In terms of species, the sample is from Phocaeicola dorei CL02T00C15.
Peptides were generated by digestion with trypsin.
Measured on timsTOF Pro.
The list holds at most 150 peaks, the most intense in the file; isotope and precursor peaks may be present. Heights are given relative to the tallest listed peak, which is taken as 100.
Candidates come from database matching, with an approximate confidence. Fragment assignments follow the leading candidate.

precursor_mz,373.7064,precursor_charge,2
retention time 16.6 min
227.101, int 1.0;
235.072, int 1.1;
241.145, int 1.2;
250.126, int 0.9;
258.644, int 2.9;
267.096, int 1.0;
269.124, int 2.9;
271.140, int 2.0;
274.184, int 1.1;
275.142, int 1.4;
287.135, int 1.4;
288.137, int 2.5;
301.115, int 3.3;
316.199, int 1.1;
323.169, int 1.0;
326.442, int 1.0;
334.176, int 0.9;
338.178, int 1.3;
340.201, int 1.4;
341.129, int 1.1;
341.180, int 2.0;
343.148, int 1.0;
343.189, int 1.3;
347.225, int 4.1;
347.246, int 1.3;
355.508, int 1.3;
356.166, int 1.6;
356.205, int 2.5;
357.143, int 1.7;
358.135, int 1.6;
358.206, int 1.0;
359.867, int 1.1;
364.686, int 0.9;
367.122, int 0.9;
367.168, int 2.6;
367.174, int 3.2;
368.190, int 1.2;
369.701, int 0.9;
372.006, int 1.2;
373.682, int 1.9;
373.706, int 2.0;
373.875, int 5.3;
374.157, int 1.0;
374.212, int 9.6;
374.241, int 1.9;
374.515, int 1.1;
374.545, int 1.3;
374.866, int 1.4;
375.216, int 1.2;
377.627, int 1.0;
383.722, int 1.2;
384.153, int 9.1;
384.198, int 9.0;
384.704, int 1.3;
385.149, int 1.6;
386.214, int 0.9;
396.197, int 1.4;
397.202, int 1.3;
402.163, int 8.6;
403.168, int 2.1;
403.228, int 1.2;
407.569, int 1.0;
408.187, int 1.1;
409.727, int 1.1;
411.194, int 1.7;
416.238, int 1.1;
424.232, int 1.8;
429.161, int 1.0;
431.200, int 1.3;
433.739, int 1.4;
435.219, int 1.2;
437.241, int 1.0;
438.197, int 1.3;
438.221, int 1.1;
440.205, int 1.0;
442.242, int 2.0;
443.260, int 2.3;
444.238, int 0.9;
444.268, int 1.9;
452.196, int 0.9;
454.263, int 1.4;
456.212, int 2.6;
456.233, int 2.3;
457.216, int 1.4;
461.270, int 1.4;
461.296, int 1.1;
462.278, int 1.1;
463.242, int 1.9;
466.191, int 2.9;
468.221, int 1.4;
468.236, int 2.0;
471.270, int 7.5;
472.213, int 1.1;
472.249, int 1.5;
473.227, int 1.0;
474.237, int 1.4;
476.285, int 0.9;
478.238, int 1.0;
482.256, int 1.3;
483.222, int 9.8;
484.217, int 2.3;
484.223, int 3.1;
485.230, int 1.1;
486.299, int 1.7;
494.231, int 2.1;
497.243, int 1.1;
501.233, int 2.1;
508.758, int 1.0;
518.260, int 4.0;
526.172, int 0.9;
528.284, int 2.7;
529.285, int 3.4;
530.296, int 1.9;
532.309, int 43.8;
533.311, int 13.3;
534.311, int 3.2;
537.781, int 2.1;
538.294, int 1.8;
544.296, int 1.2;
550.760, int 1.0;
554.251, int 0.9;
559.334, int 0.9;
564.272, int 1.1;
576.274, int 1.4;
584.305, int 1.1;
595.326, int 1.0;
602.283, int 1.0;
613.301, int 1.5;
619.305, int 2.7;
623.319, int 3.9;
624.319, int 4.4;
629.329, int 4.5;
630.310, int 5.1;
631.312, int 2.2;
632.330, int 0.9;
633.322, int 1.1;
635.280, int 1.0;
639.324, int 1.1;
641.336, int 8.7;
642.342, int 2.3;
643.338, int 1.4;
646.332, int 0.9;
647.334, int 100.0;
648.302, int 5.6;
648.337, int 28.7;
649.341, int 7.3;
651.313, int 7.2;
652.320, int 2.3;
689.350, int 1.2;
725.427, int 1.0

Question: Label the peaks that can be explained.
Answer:
| m/z | ion |
|---|---|
| 347.23 | y3 +TVK |
| 461.27 | y4 +N |
| 532.31 | y5 +A |
| 647.33 | y6 +D |
| 501.23 | b5 |
| 443.26 | y4-H2O |
| 444.24 | y4-NH3 |
| 629.33 | y6-H2O |
| 630.31 | y6-NH3 |
| 483.22 | b5-H2O |
| 373.71 | prec 2+ |
| 269.12 | internal ANT-H2O |
| 287.14 | internal ANT |
| 301.12 | internal DAN |
| 402.16 | internal DANT |
| 403.17 | internal DANT isotope |
| 484.22 | b5-H2O isotope |
| 485.23 | b5-H2O 2nd isotope |
| 533.31 | y5 isotope |
| 534.31 | y5 2nd isotope |
| 631.31 | y6-NH3 isotope |
| 648.34 | y6 isotope |
| 649.34 | y6 2nd isotope |

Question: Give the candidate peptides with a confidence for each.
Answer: VDANTVK, 98%

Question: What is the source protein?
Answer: Calycin-like domain-containing protein (CE91St7_02860, A0A076IZW6), residues 62 to 68.

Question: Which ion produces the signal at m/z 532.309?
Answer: The ion y5 accounts for m/z 532.309: the last 5 residues (ANTVK), charge 1+.

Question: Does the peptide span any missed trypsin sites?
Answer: None.